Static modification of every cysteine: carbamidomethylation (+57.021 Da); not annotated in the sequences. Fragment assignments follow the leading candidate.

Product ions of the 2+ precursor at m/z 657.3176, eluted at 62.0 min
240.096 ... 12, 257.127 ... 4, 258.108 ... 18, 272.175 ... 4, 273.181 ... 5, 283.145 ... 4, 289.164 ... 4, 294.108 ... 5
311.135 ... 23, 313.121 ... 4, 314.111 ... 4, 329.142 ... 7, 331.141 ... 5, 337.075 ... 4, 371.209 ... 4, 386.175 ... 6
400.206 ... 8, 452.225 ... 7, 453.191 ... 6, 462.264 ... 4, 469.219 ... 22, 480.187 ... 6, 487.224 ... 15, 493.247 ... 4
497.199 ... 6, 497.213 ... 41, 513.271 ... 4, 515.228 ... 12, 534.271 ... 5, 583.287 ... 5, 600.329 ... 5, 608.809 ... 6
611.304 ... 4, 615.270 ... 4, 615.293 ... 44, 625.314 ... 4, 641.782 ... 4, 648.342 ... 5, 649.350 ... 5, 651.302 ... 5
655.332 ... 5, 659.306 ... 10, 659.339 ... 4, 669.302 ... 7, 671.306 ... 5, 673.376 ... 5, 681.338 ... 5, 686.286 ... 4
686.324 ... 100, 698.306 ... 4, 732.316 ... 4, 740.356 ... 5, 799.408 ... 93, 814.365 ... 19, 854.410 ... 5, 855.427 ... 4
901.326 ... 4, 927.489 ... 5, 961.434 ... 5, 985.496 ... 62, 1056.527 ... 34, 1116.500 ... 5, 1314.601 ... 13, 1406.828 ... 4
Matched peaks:
m/z 240.10: b2-H2O
m/z 258.11: b2
m/z 289.16: y2
m/z 311.14: b3-H2O
m/z 329.14: b3
m/z 371.21: internal-AWI
m/z 400.21: y6++
m/z 452.23: y3
m/z 493.25: y7++
m/z 497.21: b4-H2O
m/z 515.23: b4
m/z 534.27: internal-WIAY
m/z 615.29: y4
m/z 669.30: y5-NH3
m/z 681.34: b6-H2O
m/z 686.32: y5
m/z 799.41: y6
m/z 985.50: y7
m/z 1056.53: y8
Rank 1: EQAWIAYYNR
Est. probability: 99%
Runners-up: none
Theoretical neutral mass: 1312.6200 Da
Share of listed intensity explained: 65%
Source protein: Starch-binding associating with outer membrane (SAMN05444388_103394, A0A1M5LA70)
Location: 411-420
Protein's organism: Flavobacterium johnsoniae
Precursor neutral mass: 1312.621 Da

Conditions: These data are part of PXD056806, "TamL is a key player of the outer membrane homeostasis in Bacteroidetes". Species: Flavobacterium johnsoniae. Sample details: medium: CYE medium. The peptides come from proteins digested with trypsin. Run on timsTOF Pro.